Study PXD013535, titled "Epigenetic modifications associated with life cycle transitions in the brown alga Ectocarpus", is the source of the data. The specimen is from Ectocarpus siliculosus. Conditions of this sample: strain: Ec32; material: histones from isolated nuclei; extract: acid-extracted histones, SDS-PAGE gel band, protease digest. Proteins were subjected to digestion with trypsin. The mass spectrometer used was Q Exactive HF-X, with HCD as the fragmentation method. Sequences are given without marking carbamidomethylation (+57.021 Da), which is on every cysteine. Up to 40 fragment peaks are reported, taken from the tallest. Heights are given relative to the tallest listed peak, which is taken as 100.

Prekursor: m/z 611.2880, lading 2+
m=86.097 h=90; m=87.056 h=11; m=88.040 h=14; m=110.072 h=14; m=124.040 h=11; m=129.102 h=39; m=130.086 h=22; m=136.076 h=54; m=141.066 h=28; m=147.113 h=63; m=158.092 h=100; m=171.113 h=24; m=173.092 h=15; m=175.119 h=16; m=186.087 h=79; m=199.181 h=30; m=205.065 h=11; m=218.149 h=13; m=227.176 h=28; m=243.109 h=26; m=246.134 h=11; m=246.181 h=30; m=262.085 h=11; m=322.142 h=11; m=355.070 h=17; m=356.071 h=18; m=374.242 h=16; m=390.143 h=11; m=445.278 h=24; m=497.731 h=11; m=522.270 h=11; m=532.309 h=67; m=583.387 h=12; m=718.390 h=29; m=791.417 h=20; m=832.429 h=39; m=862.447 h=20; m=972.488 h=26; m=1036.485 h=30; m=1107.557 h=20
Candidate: NAGM(ox)NWSAQVK
ID confidence: 0.99
PTMs: oxidation on M4; Formula: C51H80N16O17S; Calculated mass: 1220.5608 Da; Mass error: +0.5 ppm; Bond coverage: 9 of 10; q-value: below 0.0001; Source protein: Photosystem II stability/assembly factor HCF136 (HCF, D7FML1); Organism: Ectocarpus siliculosus; Observed mass: 1220.561 Da
Assigned peaks:
m=86.097 h=90 <unknown>; m=87.056 h=11 <a1>; m=88.040 h=14 <unknown>; m=110.072 h=14 <unknown>; m=124.040 h=11 <unknown>; m=129.102 h=39 <y1-H2O>; m=130.086 h=22 <y1-NH3>; m=136.076 h=54 <unknown>; m=141.066 h=28 <unknown>; m=147.113 h=63 <y1>; m=158.092 h=100 <a2>; m=171.113 h=24 <unknown>; m=173.092 h=15 <unknown>; m=175.119 h=16 <unknown>; m=186.087 h=79 <b2>; m=199.181 h=30 <unknown>; m=205.065 h=11 <int(GM(ox))>; m=218.149 h=13 <unknown>; m=227.176 h=28 <unknown>; m=243.109 h=26 <b3>; m=246.134 h=11 <unknown>; m=246.181 h=30 <y2>; m=262.085 h=11 <int(M(ox)N)>; m=322.142 h=11 <unknown>; m=355.070 h=17 <unknown>; m=356.071 h=18 <unknown>; m=374.242 h=16 <y3>; m=390.143 h=11 <b4>; m=445.278 h=24 <y4>; m=497.731 h=11 <unknown>; m=522.270 h=11 <unknown>; m=532.309 h=67 <y5>; m=583.387 h=12 <unknown>; m=718.390 h=29 <y6>; m=791.417 h=20 <unknown>; m=832.429 h=39 <y7>; m=862.447 h=20 <unknown>; m=972.488 h=26 <y9-CH4SO>; m=1036.485 h=30 <y9>; m=1107.557 h=20 <unknown>